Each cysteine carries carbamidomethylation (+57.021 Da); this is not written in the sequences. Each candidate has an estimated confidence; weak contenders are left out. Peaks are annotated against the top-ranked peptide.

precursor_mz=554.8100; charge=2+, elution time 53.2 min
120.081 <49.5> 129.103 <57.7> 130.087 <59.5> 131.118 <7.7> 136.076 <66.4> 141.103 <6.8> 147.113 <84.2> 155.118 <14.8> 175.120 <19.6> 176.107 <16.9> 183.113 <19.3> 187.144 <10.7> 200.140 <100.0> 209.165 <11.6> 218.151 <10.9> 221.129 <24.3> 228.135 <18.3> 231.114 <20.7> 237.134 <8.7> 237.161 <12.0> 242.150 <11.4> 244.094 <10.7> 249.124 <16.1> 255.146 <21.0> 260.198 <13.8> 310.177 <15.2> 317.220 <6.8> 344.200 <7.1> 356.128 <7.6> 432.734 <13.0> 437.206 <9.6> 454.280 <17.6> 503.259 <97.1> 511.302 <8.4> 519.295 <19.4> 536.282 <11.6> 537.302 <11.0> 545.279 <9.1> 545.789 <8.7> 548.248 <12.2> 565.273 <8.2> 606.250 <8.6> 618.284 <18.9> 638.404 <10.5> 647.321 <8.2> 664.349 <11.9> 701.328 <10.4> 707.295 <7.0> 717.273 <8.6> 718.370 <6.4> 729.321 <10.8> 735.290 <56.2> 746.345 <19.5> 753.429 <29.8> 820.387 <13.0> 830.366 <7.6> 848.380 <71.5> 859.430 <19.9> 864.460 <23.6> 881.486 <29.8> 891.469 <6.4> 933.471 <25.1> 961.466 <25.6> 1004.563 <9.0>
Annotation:
y1	147.113
y2	218.151
y3	317.220
y4	454.280
y6	638.404
y7	753.429
y8	881.486
b2	228.135
b8	891.469
y1-H2O	129.103
y1-NH3	130.087
y8-NH3	864.460
y8-NH3++	432.734
a2	200.140
Interpretation: NLQDALHVAK (0.99)
Mods: none
Elemental formula: C48H81N15O15
Theoretical neutral mass: 1107.6037 Da
Mass error: +1.6 ppm
Species: Bombyx mori

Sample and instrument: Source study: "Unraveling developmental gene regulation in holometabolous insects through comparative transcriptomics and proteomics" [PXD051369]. The specimen is from Bombyx mori. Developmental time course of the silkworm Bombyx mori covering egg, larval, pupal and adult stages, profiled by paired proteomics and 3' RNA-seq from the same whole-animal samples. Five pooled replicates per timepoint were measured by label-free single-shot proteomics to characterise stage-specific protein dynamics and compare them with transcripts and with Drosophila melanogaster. Sample conditions: material: whole animal; time: pupa, day 3 post-pupation; stage: pupa. enzyme=trypsin. Instrument used: Orbitrap Exploris 480. Fragmentation used: HCD.